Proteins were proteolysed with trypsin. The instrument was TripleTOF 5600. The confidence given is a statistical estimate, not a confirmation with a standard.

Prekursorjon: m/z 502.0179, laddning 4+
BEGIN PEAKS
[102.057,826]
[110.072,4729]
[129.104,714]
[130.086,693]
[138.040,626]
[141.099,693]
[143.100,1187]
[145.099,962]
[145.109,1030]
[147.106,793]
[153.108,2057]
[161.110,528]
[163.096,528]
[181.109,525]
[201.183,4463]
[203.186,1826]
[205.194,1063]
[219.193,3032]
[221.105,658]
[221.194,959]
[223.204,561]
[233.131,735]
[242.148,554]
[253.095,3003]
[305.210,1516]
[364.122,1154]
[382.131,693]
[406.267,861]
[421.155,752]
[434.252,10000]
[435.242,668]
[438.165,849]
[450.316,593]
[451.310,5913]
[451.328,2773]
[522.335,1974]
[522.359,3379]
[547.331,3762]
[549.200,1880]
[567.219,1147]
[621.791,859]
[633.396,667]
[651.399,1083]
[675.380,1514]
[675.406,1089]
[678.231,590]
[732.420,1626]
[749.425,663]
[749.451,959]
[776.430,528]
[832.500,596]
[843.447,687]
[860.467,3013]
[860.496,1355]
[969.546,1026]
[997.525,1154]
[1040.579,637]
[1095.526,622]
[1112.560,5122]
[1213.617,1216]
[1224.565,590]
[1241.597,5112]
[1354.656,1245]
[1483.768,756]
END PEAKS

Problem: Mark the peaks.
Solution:
y1+ +K[iTRAQ8plex]	451.310
y2+ +A	522.359
y3+ +E	651.399
b1+ +[iTRAQ8plex]-E	434.252
b2+ +I	547.331
b3+ +Q	675.406
b4+ +G	732.420
b5+ +Q	860.467
b6+ +H	997.525
b7+ +D	1112.560
b8+ +E	1241.597
b9+ +L	1354.656
y3-H2O+	633.396
b5-NH3+	843.447
b7-NH3+	1095.526
b8-NH3+	1224.565
a1+	406.267
int(IQ)	242.148
int(HDE-H2O)	364.122
int(HDE)	382.131
immonium H	110.072
cleaved tag	305.210

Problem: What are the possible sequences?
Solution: [iTRAQ8plex]-EIQGQHDELEAK[iTRAQ8plex] 99%

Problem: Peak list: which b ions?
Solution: b1, b2, b3, b4, b5, b6, b7, b8 and b9.

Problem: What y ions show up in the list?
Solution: y1, y2 and y3.

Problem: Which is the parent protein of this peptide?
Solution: Nucleosome assembly protein (Ahy_A01g001634, A0A445EPA3), residues 60 to 71; the same sequence is also encoded elsewhere (other genes: 1).

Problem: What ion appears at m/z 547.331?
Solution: Assignment for m/z 547.331: b2+, i.e. the first 2 residues (EI), charge 1+.